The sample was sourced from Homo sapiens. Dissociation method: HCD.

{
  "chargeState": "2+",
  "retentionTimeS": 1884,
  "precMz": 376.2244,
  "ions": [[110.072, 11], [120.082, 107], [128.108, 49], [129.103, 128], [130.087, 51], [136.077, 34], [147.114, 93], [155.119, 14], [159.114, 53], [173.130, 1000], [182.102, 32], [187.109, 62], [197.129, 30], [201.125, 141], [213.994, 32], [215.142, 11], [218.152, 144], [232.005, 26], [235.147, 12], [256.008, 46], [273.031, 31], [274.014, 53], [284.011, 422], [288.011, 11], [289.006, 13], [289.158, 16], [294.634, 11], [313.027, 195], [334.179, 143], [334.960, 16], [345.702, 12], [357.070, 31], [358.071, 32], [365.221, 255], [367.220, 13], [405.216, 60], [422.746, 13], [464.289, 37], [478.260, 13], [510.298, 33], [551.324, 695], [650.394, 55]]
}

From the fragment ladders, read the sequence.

Neutral precursor mass: 750.434 Da, from m/z 376.2244 at charge 2+.

y ladder as read from the C-terminus, with water plus a proton (19.018) as the base:
y1 147.114: +128.096 = K
y2 218.152: +71.038 = A
y3 365.221: +147.069 = F
y4 464.289: +99.068 = V
y5 551.324: +87.035 = S
y6 650.394: +99.070 = V
MH+ minus the last y ion: 101.05 = T

The peptide matched here is TVSVFAK; its mass is calculated as 750.428 Da.

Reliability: 99%
Matched peaks:
120.082	Imm-F
129.103	y1-H2O+
130.087	y1-NH3+
147.114	y1+
159.114	int(VS-CO)
173.130	a2+
187.109	int(VS)
201.125	b2+
218.152	y2+
334.179	int(SVF)
365.221	y3+
367.220	p-H2O++
405.216	int(SVFA)
464.289	y4+
551.324	y5+
650.394	y6+